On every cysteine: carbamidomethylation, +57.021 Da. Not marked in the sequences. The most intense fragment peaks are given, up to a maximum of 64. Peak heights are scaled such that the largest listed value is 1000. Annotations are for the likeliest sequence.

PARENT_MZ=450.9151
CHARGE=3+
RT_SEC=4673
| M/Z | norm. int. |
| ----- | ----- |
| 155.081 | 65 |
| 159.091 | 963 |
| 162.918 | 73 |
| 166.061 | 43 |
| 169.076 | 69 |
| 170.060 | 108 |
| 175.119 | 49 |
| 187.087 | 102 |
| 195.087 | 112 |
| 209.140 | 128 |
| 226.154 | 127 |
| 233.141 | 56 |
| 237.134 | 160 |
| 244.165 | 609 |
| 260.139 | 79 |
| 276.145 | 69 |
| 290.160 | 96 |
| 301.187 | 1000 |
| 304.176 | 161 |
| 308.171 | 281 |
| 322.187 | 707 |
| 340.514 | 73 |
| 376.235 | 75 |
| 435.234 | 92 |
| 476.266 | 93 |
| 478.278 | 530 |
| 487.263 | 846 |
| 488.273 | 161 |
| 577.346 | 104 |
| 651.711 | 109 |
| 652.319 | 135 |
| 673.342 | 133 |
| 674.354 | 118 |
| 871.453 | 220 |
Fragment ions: {"internal-GP": 155.081, "W immonium": 159.091, "internal-HV-CO": 209.140, "y2-H2O": 226.154, "internal-HV": 237.134, "y2": 244.165, "y3": 301.187, "b3-H2O": 304.176, "b3": 322.187, "b5": 478.278, "y4": 487.263, "b6": 577.346, "y5": 673.342}
Call: ALHVGVTWWGPK
P(correct): 99%
Mods: none
Elemental formula: C66H95N17O14
Mass error: -0.7 ppm
Bond coverage: 7 of 11
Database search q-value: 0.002
Order not shown by the fragments: A1-H3, V4-G5, P11-K12

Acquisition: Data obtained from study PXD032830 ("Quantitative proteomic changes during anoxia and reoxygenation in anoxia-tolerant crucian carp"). The study asks how the proteome of the anoxia-tolerant crucian carp responds to anoxia and reoxygenation. Brain, heart and liver from fish kept in normoxia, five days of anoxia, or five days of anoxia plus one day of reoxygenation (six fish per group) were analysed by label-free proteomics. Digested with trypsin. Acquisition was done on Q Exactive.